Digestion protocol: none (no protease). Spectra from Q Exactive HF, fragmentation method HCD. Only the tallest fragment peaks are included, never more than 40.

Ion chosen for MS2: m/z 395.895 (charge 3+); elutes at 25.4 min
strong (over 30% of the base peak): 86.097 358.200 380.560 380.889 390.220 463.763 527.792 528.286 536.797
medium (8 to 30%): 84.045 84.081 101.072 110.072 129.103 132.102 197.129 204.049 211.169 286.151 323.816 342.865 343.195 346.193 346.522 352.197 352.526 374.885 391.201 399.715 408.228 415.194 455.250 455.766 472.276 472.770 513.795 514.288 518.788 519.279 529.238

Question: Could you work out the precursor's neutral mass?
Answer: 1184.663 Da; that is (m/z − 1.00728) times 3.

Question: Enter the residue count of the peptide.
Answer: It contains 9 residues.

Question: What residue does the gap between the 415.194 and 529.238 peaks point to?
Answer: For a gap of 114.044, the match is asparagine (N), with residue mass 114.043.

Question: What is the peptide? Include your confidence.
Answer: REENIRKQL - confident, 99%

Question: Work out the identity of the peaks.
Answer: 132.102 y1 +L | 286.151 b2 +RE | 415.194 b3 +E | 529.238 b4 +N | 399.715 b6 2+ +IR | 463.763 b7 2+ +K | 527.792 b8 2+ +Q | 391.201 b6-NH3 2+ | 455.250 b7-NH3 2+ | 518.788 b8-H2O 2+ | 519.279 b8-NH3 2+ | 390.220 parent-NH3 3+ | 84.045 imm(E-H2O) | 84.081 imm(K-NH3) | 86.097 imm(L/I) | 101.072 imm(Q)

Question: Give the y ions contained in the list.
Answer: y1.

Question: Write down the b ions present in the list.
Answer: b2, b3, b4, b6, b7 and b8.

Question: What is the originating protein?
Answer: Fanconi anemia group A protein (FANCA, O15360), residues 1238 to 1246.

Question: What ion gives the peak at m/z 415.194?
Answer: The ion b3 accounts for m/z 415.194: the first 3 residues (REE), charge 1+.